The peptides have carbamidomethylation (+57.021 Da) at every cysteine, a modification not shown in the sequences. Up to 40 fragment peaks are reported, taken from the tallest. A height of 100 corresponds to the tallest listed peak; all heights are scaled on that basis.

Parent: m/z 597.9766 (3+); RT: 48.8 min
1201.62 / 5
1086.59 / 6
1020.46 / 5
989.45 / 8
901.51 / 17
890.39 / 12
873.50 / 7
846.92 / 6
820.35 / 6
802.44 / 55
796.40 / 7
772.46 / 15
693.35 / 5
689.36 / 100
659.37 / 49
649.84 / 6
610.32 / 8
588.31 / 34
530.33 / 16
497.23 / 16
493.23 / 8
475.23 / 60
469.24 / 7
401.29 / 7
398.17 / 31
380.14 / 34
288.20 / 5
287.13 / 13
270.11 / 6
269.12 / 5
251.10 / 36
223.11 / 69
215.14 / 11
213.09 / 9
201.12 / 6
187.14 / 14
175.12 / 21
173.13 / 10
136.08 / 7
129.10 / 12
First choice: VTKEQW[+31.9898]DTIEELIR (highly likely)
Molecular formula: C78H126N20O28; Monoisotopic mass: 1790.9050 Da; Matched intensity: 20%; From protein: 2,4-dienoyl-CoA reductase [(3E)-enoyl-CoA-producing], mitochondrial (DECR1, Q16698); Protein's organism: Homo sapiens; Measured neutral mass: 1790.908 Da
Assignments:
m/z 173.13: a2
m/z 175.12: y1
m/z 201.12: b2
m/z 288.20: y2
m/z 401.29: y3
m/z 530.33: y4
m/z 659.37: y5
m/z 772.46: y6
m/z 796.40: y12^2
m/z 846.92: y13^2
m/z 873.50: y7
m/z 1020.46: b8

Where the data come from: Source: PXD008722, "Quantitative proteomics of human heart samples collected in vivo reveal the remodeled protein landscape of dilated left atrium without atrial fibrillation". organism=Homo sapiens. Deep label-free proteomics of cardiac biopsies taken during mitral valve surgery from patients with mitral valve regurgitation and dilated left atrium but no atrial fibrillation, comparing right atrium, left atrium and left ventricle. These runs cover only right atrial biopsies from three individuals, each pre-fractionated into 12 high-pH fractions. Conditions of this sample: material: right atrium biopsy; clinical group: mitral valve regurgitation; fraction: 8. enzyme=trypsin. Instrument used: Q Exactive. Fragmentation used: HCD.